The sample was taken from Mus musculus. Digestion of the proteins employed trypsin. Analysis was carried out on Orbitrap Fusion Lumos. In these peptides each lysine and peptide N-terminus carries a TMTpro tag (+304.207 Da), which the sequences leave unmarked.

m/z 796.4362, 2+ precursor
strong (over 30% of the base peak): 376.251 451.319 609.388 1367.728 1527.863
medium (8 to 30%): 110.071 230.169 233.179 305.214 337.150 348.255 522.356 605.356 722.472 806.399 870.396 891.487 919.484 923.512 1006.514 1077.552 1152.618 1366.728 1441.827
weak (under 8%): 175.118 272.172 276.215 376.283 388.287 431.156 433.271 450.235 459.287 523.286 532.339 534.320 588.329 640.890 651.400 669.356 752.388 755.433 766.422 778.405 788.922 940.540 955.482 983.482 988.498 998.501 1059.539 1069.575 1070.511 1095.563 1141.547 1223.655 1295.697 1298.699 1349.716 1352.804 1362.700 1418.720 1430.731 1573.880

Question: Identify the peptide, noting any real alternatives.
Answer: AM(+15.99)EW(+31.99)ISAK
Reliability: probable

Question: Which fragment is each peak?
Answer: 305.214 [cleaved tag] | 348.255 [a1] | 376.251 [b1] | 451.319 [y1] | 459.287 [b2-CH4SO] | 522.356 [y2] | 523.286 [b2] | 588.329 [b3-CH4SO] | 609.388 [y3] | 722.472 [y4] | 806.399 [b4-CH4SO] | 870.396 [b4] | 919.484 [b5-CH4SO] | 923.512 [y5-NH3] | 940.540 [y5] | 955.482 [a5] | 983.482 [b5] | 1006.514 [b6-CH4SO] | 1069.575 [y6] | 1070.511 [b6] | 1077.552 [b7-CH4SO] | 1141.547 [b7] | 1152.618 [y7-CH4SO]

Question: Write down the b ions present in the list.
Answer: b1, b2, b4, b5, b6 and b7.

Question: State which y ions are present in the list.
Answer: y1, y2, y3, y4, y5 and y6.

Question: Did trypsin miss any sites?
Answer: Missed sites: 0.